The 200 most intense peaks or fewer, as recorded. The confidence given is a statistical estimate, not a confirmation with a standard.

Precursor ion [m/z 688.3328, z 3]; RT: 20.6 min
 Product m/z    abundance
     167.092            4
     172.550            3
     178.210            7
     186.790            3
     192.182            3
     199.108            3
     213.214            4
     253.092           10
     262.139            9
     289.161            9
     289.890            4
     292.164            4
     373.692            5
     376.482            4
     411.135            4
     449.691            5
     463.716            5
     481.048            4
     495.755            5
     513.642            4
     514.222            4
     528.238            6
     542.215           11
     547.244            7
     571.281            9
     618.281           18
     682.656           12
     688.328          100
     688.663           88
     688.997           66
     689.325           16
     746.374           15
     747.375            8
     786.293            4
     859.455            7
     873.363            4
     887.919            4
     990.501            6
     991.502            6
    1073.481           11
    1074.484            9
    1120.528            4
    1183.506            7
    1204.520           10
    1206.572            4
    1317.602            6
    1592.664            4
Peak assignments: 289.161 y2, 373.692 y6(2+), 463.716 b9-H2O(2+), 495.755 y8(2+), 528.238 b10-H2O(2+), 547.244 y4, 571.281 b5, 618.281 y5, 682.656 prec-NH3(3+), 688.328 prec(3+), 688.663 prec(3+) M+1, 688.997 prec(3+) M+2, 689.325 prec(3+) M+3, 746.374 y6, 747.375 y6 M+1, 859.455 y7, 887.919 b16(2+), 990.501 y8, 991.502 y8 M+1, 1073.481 b10, 1074.484 b10 M+1, 1204.520 b11, 1206.572 y10, 1317.602 b12
First choice: RDEAVTGQSEMLKAEENR (very likely)
Modifications: none
Monoisotopic mass: 2061.9749 Da
Error: +0.8 ppm
Cleavages seen: 8 of 17
Order not fixed by the main ion series: R1-V5, T6-Q8, S9-E10, N17-R18

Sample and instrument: Cleavage enzyme: trypsin. The instrument in this experiment was Orbitrap Fusion Lumos; ions were fragmented by HCD.